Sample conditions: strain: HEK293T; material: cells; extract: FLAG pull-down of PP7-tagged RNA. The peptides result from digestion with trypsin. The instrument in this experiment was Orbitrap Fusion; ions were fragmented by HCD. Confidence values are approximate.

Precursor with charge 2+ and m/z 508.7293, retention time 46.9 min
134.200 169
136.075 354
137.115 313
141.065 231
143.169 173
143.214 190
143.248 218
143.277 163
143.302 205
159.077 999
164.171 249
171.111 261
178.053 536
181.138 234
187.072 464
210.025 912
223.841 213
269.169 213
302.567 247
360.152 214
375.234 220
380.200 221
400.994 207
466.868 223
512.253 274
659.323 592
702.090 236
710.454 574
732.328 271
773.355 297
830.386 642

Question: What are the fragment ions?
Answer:
y2: 269.169
y4: 512.253
y5: 659.323
y6: 773.355
y7: 830.386
b2: 187.072
y1-H2O: 137.115
y3-NH3: 380.200
a2: 159.077

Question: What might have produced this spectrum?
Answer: DAGNFDQNK[Label:13C(6)15N(2)] [confident]